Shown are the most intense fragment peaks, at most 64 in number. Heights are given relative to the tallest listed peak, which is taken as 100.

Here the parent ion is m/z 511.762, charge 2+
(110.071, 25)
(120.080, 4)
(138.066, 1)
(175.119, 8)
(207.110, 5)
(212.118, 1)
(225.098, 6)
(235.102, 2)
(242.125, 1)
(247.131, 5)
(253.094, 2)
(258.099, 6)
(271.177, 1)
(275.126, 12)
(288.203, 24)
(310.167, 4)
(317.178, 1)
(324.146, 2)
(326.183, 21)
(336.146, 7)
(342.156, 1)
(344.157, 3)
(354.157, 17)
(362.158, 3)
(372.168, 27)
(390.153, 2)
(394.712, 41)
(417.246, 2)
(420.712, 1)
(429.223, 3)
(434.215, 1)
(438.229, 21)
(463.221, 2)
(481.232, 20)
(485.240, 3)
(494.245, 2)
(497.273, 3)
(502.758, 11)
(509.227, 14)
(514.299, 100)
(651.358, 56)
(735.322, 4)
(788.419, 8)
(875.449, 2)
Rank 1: FSHHPELR, 0.99
Modifications: none
Calculated monoisotopic mass: 1021.5094 Da
Matched intensity: 91%
Observed mass: 1021.509 Da
Stretches of unproven order: none
Annotation: {"110.07": "H immonium", "120.08": "F immonium", "175.12": "y1", "225.10": "internal SH", "247.13": "internal HH-CO", "271.18": "y2-NH3", "275.13": "internal HH", "288.20": "y2", "317.18": "y5-H2O^2+", "326.18": "y5^2+", "354.16": "b3-H2O", "362.16": "internal SHH", "372.17": "b3", "394.71": "y6^2+", "417.25": "y3", "429.22": "y7-H2O^2+", "438.23": "y7^2+", "481.23": "a4", "497.27": "y4-NH3", "502.76": "prec-H2O^2+", "509.23": "b4", "514.30": "y4", "651.36": "y5", "735.32": "b6", "788.42": "y6", "875.45": "y7"}

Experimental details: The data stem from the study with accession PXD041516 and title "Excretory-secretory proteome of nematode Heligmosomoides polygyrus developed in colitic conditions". The sample comes from Heligmosomoides polygyrus bakeri. The study compares the excretory-secretory proteins of Heligmosomoides polygyrus bakeri fourth-stage larvae, males and females, that developed in mice with dextran sulphate sodium-induced colitis or in untreated control mice. Larvae were collected six days after infection, cultured by sex, and their secreted proteins identified by LC-MS/MS. Protease used: trypsin. The instrument was LTQ Orbitrap Elite.